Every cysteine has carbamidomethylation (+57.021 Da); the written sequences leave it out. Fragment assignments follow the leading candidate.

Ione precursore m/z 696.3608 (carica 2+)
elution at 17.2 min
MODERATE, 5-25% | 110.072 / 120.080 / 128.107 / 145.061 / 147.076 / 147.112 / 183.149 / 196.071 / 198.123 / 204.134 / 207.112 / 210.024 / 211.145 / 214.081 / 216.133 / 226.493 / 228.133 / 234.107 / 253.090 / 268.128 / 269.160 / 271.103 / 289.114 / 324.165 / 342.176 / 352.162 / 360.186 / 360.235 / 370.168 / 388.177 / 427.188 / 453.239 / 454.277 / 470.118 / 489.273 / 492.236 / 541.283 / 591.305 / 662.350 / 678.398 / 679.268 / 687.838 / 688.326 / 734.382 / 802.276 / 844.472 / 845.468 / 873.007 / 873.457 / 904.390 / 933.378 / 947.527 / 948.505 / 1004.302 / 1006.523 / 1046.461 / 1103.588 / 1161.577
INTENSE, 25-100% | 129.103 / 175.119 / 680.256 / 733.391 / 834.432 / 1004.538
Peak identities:
y1 +R	175.119
y4 +TTD	492.236
y5 +V	591.305
y6 +A	662.350
y7 +A	733.391
y8 +T	834.432
y9 +L	947.527
y10 +G	1004.538
y11 +V	1103.588
b2 +GS	145.061
b4 +SG	289.114
b5 +V	388.177
b3-H2O	214.081
b4-H2O	271.103
b5-H2O	370.168
b6-H2O	427.188
a5	360.186
p-NH3^2+	687.838
Top hit: GSSGVGLTAAVTTDR
ID confidence: 0.99
PTMs: none | Precursor error: +1.3 ppm | Intensity explained: 48% | Cleavages seen: 10 of 14 | Source protein: DNA replication licensing factor MCM3 (MCM3, P24279) | Protein positions: 436-450 | Residues the ladder does not order: G1-S2, S3-G4, T12-D14

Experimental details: The sample was taken from Saccharomyces cerevisiae. Conditions of this sample: strain: W303 background; material: cell extract immunoprecipitate; time: mid S-phase; extract: IgG immunoprecipitation, gel lane cut into 40 slices. Proteolytic enzyme: trypsin. Acquired on Orbitrap Exploris 480.